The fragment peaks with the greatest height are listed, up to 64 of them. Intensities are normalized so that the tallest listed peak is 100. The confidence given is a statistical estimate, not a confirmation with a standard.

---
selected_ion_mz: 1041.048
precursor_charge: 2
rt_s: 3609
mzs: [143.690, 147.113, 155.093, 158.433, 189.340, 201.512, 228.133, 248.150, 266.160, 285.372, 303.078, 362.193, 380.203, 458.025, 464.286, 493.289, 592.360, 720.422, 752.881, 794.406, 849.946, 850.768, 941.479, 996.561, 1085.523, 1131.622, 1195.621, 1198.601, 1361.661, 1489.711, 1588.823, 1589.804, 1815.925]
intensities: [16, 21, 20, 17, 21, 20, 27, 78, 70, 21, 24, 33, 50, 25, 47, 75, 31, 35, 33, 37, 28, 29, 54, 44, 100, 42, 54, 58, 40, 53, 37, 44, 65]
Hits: {"HKNIVQYLGSFSENGFIK": 0.99}
Modifications: none; Elemental formula: C96H145N25O27; Theoretical neutral mass: 2080.0742 Da; Bond coverage: 11 of 17; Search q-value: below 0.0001; Measured neutral mass: 2080.081 Da; Order not fixed by the main ion series: H1-K2, G9-S10, S12-N14, G15-I17
Explained peaks:
147.113 y(1)
228.133 internal NI
248.150 b(2)-H2O
266.160 b(2)
362.193 b(3)-H2O
380.203 b(3)
464.286 y(4)
493.289 b(4)
592.360 b(5)
720.422 b(6)
794.406 y(7)
941.479 y(8)
996.561 b(8)
1085.523 y(10)
1198.601 y(11)
1361.661 y(12)
1489.711 y(13)
1588.823 y(14)
1815.925 y(16)

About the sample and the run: The origin of the sample is Canis lupus familiaris. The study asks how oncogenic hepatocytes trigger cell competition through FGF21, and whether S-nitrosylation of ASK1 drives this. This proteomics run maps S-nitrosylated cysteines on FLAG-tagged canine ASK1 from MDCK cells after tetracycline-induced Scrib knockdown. Sample conditions: strain: MDCK; material: cells; genotype: FLAG-tagged ASK1 stable expression with tetracycline-inducible Scrib shRNA; extract: biotin switch, anti-FLAG immunoprecipitation of ASK1, trypsin digest. The sample was digested using trypsin. The peptides were measured on Q Exactive.